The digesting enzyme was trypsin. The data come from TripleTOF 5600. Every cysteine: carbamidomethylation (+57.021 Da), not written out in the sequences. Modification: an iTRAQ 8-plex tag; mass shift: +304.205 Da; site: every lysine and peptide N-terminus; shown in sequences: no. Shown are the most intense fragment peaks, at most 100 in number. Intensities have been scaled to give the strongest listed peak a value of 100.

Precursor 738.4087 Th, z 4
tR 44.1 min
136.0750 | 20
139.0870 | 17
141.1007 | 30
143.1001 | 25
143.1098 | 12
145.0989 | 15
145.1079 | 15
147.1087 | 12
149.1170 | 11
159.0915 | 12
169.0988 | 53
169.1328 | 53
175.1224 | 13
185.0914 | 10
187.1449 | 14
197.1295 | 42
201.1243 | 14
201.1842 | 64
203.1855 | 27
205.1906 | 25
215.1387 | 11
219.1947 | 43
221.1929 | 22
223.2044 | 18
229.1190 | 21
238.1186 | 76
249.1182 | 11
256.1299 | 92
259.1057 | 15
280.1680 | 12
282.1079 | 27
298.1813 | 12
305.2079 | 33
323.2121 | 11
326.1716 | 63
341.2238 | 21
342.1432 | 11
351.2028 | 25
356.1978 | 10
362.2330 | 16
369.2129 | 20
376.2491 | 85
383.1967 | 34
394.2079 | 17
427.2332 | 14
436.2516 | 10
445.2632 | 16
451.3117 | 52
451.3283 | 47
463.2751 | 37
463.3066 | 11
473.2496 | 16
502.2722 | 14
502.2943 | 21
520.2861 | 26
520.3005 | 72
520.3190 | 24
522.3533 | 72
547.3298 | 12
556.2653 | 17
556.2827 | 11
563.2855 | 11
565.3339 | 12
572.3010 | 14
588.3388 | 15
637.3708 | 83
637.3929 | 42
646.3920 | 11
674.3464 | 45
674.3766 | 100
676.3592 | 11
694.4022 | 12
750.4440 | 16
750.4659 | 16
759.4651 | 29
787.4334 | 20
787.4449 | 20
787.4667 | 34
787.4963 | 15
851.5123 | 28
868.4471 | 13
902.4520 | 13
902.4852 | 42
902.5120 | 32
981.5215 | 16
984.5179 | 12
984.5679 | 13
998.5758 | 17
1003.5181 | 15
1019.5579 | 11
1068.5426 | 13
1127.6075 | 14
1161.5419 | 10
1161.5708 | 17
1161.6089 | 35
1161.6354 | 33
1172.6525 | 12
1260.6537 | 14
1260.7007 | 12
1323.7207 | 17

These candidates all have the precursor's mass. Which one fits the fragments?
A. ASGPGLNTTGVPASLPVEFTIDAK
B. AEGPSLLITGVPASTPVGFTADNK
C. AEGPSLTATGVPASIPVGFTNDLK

A. Matched b and y ions: 13 for A, 2 for B and 2 for C.

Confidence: 0.99
Interpreted peaks:
674.3766	b5
256.1299	int PAS
376.2491	b1
238.1186	int PAS-18
522.3533	y2
520.3005	b3
326.1716	int PVE
451.3117	y1
637.3929	y3
463.2751	b2
787.4667	b6
759.4651	a6
851.5123	y5
502.2943	b3-18
369.2129	int PASL
1323.7207	y9
998.5758	y6
750.4659	y4
445.2632	b2-18
1127.6075	y7
565.3339	int PASLPV